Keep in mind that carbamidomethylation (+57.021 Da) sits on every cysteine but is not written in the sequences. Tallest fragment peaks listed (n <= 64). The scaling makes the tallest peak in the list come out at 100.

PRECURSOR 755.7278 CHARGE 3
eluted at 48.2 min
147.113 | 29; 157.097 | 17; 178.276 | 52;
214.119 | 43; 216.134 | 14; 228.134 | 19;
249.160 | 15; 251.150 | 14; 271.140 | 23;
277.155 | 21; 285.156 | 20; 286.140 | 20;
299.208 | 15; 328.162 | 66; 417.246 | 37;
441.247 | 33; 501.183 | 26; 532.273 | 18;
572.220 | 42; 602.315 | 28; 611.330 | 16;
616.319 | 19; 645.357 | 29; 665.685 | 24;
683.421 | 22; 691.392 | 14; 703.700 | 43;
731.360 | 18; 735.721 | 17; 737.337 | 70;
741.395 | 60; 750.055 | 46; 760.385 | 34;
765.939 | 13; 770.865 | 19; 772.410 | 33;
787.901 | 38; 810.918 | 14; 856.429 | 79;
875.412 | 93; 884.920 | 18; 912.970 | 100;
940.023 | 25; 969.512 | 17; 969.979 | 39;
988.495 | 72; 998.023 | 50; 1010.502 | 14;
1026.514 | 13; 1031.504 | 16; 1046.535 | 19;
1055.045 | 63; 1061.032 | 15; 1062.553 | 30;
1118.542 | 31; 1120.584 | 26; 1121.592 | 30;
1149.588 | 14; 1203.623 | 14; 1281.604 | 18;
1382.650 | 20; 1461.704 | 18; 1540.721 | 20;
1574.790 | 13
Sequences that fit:
1. (+43.01)-LNGILHIEESKIDDIDGNVK (likely)
Ions assigned: [(912.970, "y16 2+"), (875.412, "y8"), (856.429, "y15 2+"), (988.495, "y9"), (328.162, "b3"), (1055.045, "y19 2+"), (998.023, "y18 2+"), (750.055, "parent-NH3 3+"), (703.700, "y19 3+"), (214.119, "internal-NV"), (787.901, "y14 2+"), (417.246, "y4"), (760.385, "y7"), (441.247, "b4"), (1062.553, "b9"), (1121.592, "a10"), (645.357, "y6"), (147.113, "y1"), (602.315, "y11 2+"), (665.685, "y18 3+"), (271.140, "b2"), (286.140, "internal-IDG"), (285.156, "internal-NGI"), (1046.535, "y19-NH3 2+"), (1461.704, "y13"), (731.360, "y13 2+"), (532.273, "y5"), (157.097, "b1"), (969.512, "y17 2+"), (691.392, "b6"), (1010.502, "b18 2+"), (810.918, "b14 2+"), (216.134, "internal-SK"), (1149.588, "b10"), (1203.623, "y11"), (251.150, "internal-LH"), (1574.790, "y14")]

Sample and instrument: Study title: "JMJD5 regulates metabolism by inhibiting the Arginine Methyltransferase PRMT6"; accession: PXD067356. The study covers Homo sapiens and Mus musculus. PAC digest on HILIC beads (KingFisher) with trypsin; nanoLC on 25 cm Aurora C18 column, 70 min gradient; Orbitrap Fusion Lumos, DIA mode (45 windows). Experimental condition: genotype: JMJD5 catalytically dead mutant. The enzyme used for digestion was trypsin. Mass spectrometer Orbitrap Fusion Lumos, fragmentation HCD.